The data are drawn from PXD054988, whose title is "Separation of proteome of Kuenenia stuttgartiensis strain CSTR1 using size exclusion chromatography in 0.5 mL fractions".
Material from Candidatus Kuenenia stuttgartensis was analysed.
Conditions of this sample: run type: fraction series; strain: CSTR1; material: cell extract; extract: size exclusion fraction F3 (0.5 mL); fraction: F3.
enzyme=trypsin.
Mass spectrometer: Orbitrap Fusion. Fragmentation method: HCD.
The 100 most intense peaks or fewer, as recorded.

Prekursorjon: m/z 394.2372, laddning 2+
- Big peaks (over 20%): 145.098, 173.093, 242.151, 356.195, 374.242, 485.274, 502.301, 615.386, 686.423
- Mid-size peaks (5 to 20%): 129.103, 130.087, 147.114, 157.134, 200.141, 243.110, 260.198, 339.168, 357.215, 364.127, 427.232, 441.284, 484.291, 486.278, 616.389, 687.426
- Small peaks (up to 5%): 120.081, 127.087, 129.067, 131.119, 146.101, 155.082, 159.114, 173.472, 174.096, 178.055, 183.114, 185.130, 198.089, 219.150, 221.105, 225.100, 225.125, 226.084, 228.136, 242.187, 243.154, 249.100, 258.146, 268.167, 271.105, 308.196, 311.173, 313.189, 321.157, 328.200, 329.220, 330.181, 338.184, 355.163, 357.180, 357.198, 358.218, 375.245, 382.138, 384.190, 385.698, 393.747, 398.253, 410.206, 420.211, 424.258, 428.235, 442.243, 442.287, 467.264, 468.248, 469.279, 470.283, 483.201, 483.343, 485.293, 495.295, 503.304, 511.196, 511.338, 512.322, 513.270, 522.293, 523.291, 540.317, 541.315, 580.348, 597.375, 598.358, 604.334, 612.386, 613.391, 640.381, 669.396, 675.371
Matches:
1. TALQNIK 99%
Modifications: none
Molecular formula: C34H62N10O11
Calculated monoisotopic mass: 786.4600 Da
Mass error: -0.1 ppm
Bonds covered: 6 of 6
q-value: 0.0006
Observed mass: 786.460 Da
Order taken from the database: none
Peaks accounted for: 129.103 = y1-H2O; 130.087 = y1-NH3; 145.098 = a2; 146.101 = a2 iso1; 147.114 = y1; 155.082 = b2-H2O; 157.134 = internal AL-CO; 173.093 = b2; 174.096 = b2 iso1; 185.130 = internal AL; 200.141 = internal NI-CO; 228.136 = internal NI; 242.151 = internal LQ; 242.187 = y2-H2O; 243.110 = internal QN; 243.154 = internal LQ iso1; 260.198 = y2; 268.167 = b3-H2O; 308.196 = y5²⁺; 313.189 = internal ALQ; 356.195 = internal LQN; 357.198 = internal LQN iso1; 357.215 = y3-NH3; 358.218 = y3-NH3 iso1; 374.242 = y3; 375.245 = y3 iso1; 427.232 = internal ALQN; 428.235 = internal ALQN iso1; 469.279 = internal LQNI; 470.283 = internal LQNI iso1; 484.291 = y4-H2O; 485.274 = y4-NH3; 485.293 = y4-H2O iso1; 486.278 = y4-NH3 iso1; 502.301 = y4; 503.304 = y4 iso1; 598.358 = y5-NH3; 615.386 = y5; 616.389 = y5 iso1; 669.396 = y6-NH3; 686.423 = y6; 687.426 = y6 iso1